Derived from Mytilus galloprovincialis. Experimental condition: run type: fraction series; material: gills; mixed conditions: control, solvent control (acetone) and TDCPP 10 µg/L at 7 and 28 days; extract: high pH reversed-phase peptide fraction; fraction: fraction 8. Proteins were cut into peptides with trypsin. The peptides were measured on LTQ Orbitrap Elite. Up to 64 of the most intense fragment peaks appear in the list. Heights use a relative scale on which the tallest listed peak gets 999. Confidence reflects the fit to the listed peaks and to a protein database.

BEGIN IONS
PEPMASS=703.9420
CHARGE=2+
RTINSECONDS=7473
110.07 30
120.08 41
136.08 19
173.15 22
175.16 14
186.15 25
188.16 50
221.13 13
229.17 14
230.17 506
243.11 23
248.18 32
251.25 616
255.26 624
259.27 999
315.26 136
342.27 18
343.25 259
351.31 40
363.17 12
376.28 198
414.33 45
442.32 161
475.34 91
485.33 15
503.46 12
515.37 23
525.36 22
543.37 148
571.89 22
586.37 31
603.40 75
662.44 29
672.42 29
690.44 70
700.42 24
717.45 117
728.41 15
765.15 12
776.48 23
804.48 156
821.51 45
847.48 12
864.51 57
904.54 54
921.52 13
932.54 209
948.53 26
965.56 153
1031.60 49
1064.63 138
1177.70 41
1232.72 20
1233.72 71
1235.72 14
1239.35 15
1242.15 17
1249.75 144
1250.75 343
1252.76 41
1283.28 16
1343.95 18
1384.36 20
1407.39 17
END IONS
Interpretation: (tmt)-LVTFNQVK(tmt), 99%
Calculated monoisotopic mass: 1405.8699 Da
Error: -0.3 ppm
Bonds covered: 7 of 7
Order not fixed by the main ion series: none
Labelled peaks: 230.17 -> tag ion, 343.25 -> b1+, 932.54 -> b6+, 376.28 -> y1+, 442.32 -> b2+, 804.48 -> b5+, 965.56 -> y6+, 543.37 -> b3+, 1064.63 -> y7+, 315.26 -> a1+, 717.45 -> y4+, 475.34 -> y2+, 603.40 -> y3+, 690.44 -> b4+, 864.51 -> y5+, 904.54 -> a6+, 414.33 -> a2+, 120.08 -> immonium F, 586.37 -> y3-NH3+, 662.44 -> a4+, 672.42 -> b4-H2O+, 948.53 -> y6-NH3+, 700.42 -> y4-NH3+, 515.37 -> a3+, 776.48 -> a5+, 525.36 -> b3-H2O+, 363.17 -> int TFN